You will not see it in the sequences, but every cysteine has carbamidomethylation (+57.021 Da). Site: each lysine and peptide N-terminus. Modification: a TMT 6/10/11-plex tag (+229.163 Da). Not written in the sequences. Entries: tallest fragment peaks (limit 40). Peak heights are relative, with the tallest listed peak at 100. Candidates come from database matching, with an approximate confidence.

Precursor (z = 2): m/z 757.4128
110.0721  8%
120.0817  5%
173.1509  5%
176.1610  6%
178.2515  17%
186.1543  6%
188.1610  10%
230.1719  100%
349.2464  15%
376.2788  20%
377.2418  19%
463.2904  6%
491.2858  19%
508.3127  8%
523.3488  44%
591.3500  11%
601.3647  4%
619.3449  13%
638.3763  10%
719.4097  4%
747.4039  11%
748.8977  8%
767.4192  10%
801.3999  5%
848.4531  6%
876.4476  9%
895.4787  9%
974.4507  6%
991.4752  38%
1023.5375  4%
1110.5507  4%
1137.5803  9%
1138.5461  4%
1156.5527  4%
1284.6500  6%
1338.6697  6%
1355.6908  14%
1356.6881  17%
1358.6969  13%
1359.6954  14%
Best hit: FNQQEDFK
Estimated probability: 99%
Precursor error: +8.7 ppm; Bonds covered: 7 of 7; From protein: Diguanylate cyclase and metal dependent phosphohydrolase (Dhaf_4565, B8FWR8); Protein positions: 222-229; Taxon: Desulfitobacterium hafniense; Measured neutral mass: 1512.811 Da
Identified fragments:
110.0721  8% (unassigned)
120.0817  5% (F immonium)
173.1509  5% (unassigned)
176.1610  6% (unassigned)
178.2515  17% (unassigned)
186.1543  6% (unassigned)
188.1610  10% (unassigned)
230.1719  100% (cleaved tag)
349.2464  15% (a1)
376.2788  20% (y1)
377.2418  19% (b1)
463.2904  6% (a2)
491.2858  19% (b2)
508.3127  8% (unassigned)
523.3488  44% (y2)
591.3500  11% (a3)
601.3647  4% (unassigned)
619.3449  13% (b3)
638.3763  10% (y3)
719.4097  4% (a4)
747.4039  11% (b4)
748.8977  8% (precursor-17^2+)
767.4192  10% (y4)
801.3999  5% (unassigned)
848.4531  6% (a5)
876.4476  9% (b5)
895.4787  9% (y5)
974.4507  6% (b6-17)
991.4752  38% (b6)
1023.5375  4% (y6)
1110.5507  4% (a7)
1137.5803  9% (y7)
1138.5461  4% (b7)
1156.5527  4% (unassigned)
1284.6500  6% (unassigned)
1338.6697  6% (unassigned)
1355.6908  14% (unassigned)
1356.6881  17% (unassigned)
1358.6969  13% (unassigned)
1359.6954  14% (unassigned)

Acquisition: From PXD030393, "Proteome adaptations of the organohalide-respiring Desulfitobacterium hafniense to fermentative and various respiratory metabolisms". Organism(s): Desulfitobacterium hafniense DCB-2. Proteolytic enzyme: trypsin. The fragmentation method was HCD, and the measurements were made on Orbitrap Fusion Lumos.